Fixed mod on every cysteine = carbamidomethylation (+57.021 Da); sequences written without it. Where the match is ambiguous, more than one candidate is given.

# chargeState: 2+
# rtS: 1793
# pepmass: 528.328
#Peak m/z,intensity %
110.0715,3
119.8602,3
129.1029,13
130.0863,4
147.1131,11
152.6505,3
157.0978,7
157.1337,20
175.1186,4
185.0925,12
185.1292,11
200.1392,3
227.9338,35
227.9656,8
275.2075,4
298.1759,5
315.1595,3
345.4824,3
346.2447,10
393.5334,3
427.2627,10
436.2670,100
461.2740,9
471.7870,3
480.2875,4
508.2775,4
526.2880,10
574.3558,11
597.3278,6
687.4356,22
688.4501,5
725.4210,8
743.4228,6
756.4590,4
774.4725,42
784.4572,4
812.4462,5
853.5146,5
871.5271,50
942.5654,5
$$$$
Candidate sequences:
- LAPSLLDAKK 0.99
PTMs: none
Explained intensity: 79%
Bonds covered: 9 of 9
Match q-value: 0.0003
From protein: Glycine N-acyltransferase-like protein (LOC101711412, G5AP41)
Residues: 142-151
Organism: Heterocephalus glaber
Labelled peaks:
y8^2+ 436.2670
y8 871.5271
y7 774.4725
y6 687.4356
a2 157.1337
y1-H2O 129.1029
int(PS) 185.0925
b2 185.1292
y5 574.3558
y1 147.1131
int(PSLLD) 526.2880
y3 346.2447
y8-H2O^2+ 427.2627
y4 461.2740
int(PS-CO) 157.0978
int(PSLLDA) 597.3278
y8-H2O 853.5146
int(PSL) 298.1759
y9 942.5654
y7-H2O 756.4590
y2 275.2075
y1-NH3 130.0863
int(AK) 200.1392
y9^2+ 471.7870

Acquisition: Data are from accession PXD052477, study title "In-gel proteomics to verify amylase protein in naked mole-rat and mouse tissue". Species listed for the study: Mus musculus and Heterocephalus glaber. Sample details: extract: in-gel tryptic digest. Proteins were subjected to digestion with trypsin. Spectra were recorded on Orbitrap Exploris 480 using HCD fragmentation.